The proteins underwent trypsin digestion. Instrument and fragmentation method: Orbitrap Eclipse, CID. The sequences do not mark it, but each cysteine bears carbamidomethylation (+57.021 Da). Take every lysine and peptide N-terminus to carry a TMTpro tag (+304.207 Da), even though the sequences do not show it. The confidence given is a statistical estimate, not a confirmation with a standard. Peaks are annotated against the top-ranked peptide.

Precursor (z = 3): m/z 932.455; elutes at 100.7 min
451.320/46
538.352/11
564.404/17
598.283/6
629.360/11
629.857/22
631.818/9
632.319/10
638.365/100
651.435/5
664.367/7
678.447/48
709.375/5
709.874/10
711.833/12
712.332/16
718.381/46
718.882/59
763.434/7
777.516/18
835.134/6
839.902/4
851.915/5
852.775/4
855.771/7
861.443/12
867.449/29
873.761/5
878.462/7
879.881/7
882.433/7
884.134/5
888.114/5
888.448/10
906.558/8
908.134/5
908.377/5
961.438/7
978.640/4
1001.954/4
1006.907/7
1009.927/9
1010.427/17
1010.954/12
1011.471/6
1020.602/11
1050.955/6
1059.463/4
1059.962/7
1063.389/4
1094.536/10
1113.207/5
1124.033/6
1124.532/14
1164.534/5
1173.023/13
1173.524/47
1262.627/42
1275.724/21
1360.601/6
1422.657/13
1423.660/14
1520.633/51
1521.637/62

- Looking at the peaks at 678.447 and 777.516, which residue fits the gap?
  The difference is 99.069, which corresponds to valine (V), residue mass 99.068.

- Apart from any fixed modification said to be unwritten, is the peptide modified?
  Yes, it has phosphorylation on S8.

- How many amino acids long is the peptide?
  A total of 19 residues.

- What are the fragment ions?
  y_1 = 451.320; y_2 = 564.404; PGTNEV internal = 598.283; y_9-H2O 2+ = 629.360; y_9-NH3 2+ = 629.857; y_9 2+ = 638.365; b_3 = 664.367; y_3 = 678.447; y_10-H2O 2+ = 709.375; y_10-NH3 2+ = 709.874; y_10 2+ = 718.381; y_10 2+ isotope = 718.882; b_4 = 763.434; y_4 = 777.516; b_5 = 878.462; y_5 = 906.558; y_6 = 1020.602; b_7 = 1094.536; b_9-H3PO4 = 1262.627; y_9 = 1275.724; b_9 = 1360.601; b_10-H3PO4 = 1422.657; b_10-H3PO4 isotope = 1423.660; b_10 = 1520.633; b_10 isotope = 1521.637

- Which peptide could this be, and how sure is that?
  MVEVDSES[+79.9663]VCPGTNEVNLK 85%; alternatively MVEVDS[+79.9663]ESVCPGTNEVNLK 15%
The fragments leave the site open.

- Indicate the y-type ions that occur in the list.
  y1, y2, y3, y4, y5, y6, y9 and y10.

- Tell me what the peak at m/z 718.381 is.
  The signal at m/z 718.381 corresponds to y_10 2+, namely the last 10 residues (CPGTNEVNLK), charge 2+.

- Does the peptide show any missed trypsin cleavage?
  No site was missed.